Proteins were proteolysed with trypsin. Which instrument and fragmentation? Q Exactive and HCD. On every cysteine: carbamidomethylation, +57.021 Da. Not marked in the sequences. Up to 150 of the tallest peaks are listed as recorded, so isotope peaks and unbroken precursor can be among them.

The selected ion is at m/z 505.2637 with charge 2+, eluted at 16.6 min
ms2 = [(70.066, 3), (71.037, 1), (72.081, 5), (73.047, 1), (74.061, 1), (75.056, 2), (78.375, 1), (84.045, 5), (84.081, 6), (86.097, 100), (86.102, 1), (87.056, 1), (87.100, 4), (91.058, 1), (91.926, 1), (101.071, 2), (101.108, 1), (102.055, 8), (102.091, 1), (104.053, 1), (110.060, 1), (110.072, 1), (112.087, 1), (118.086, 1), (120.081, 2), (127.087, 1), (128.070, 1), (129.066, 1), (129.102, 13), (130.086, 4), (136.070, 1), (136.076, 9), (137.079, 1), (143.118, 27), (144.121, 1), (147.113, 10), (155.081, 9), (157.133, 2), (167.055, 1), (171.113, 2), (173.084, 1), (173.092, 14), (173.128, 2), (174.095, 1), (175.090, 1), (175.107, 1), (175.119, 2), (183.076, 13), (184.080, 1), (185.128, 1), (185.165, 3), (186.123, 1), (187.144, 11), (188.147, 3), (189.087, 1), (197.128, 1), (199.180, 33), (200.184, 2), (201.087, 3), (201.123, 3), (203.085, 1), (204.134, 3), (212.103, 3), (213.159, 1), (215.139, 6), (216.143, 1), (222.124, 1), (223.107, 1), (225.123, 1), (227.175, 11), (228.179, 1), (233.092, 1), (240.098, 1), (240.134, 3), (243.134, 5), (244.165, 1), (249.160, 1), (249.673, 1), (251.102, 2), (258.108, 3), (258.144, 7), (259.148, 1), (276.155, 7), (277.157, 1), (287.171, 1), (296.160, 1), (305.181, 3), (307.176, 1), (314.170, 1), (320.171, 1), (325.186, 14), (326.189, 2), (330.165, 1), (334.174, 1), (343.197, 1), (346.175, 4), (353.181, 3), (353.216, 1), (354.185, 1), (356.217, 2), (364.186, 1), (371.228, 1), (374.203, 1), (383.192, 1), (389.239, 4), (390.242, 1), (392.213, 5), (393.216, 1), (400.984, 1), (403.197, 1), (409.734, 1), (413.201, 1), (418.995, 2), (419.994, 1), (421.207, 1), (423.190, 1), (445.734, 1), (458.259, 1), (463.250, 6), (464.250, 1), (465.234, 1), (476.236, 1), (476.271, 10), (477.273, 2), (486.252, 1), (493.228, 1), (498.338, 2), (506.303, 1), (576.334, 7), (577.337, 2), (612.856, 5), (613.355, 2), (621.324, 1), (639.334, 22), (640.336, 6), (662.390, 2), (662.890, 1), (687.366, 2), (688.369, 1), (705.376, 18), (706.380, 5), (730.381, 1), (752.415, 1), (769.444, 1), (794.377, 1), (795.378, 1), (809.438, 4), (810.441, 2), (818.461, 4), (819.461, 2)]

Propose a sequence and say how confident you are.
EAGIYSLEK
Confidence: 99%

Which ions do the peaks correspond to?
imm(E-18) 84.045, imm(K-17) 84.081, imm(L/I) 86.097, imm(L/I) M+1 87.100, internal AG-28 101.071, imm(K) 101.108, a1 102.055, internal AG 129.066, y1-18 129.102, y1-17 130.086, imm(Y) 136.076, imm(Y) M+1 137.079, internal GI-28 143.118, internal GI-28 M+1 144.121, y1 147.113, internal GI 171.113, a2 173.092, internal SL-28 173.128, a2 M+1 174.095, b2-18 183.076, b2-18 M+1 184.080, b2 201.087, internal SL 201.123, internal LE-28 215.139, internal LE-28 M+1 216.143, internal YS-28 223.107, internal LE-18 225.123, internal YS-18 233.092, b3-18 240.098, internal LE 243.134, internal IY-28 249.160, internal YS 251.102, b3 258.108, y2-18 258.144, y2-18 M+1 259.148, y2 276.155, internal IY 277.157, y5^2 320.171, internal SLE 330.165, internal GIY 334.174, internal IYS-18 346.175, b4-18 353.181, b4-18 M+1 354.185, internal IYS 364.186, y3-18 371.228, y3 389.239, y3 M+1 390.242, internal GIYS 421.207, y4-18 458.259, y4 476.271, internal IYSL 477.273, internal YSLE 493.228, y5-18 621.324, y5 639.334, y5 M+1 640.336, y6 752.415, y7 809.438, y7 M+1 810.441

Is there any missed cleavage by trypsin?
Missed sites: 0.

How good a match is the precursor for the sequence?
Against the calculated m/z of 505.2637, the error is +0.1 ppm.

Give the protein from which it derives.
Aminotransferase (Cthe_0363, A3DCC2, Acetivibrio thermocellus), residues 50 to 58.

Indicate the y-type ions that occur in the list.
y1, y2, y3, y4, y5, y6 and y7.